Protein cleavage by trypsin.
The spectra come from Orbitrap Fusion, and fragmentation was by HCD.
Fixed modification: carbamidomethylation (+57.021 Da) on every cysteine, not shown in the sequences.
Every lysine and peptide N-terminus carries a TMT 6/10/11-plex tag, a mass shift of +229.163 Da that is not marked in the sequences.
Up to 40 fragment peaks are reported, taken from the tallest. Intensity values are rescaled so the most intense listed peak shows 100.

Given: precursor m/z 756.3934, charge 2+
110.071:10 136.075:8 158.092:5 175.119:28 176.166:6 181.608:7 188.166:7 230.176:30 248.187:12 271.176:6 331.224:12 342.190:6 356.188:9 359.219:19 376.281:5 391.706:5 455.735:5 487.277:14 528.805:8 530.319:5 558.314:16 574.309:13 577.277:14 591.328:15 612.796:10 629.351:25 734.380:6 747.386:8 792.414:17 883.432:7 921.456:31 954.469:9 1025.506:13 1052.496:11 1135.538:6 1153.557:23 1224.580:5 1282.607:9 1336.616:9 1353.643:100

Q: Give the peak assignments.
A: {"175.119": "y1 +R", "591.328": "y5", "883.432": "y7 +YE", "954.469": "y8 +A", "1025.506": "y9 +A", "577.277": "y10(2+) +Q", "359.219": "b1 +E", "487.277": "b2 +Q", "558.314": "b3 +A", "629.351": "b4 +A", "792.414": "b5 +Y", "921.456": "b6 +E", "1052.496": "b7 +M", "1153.557": "b8 +T", "1224.580": "b9 +A", "158.092": "y1-NH3", "271.176": "y2-NH3", "574.309": "y5-NH3", "1135.538": "b8-H2O", "331.224": "a1", "530.319": "a3", "747.386": "prec-H2O(2+)", "136.075": "imm(Y)"}

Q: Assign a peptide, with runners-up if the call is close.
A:
  EQAAYEMTALR, probability 99%

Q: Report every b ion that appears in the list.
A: b1, b2, b3, b4, b5, b6, b7, b8 and b9.

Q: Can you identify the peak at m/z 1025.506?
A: At m/z 1025.506 the ion is y9, which denotes the last 9 residues (AAYEMTALR), charge 1+.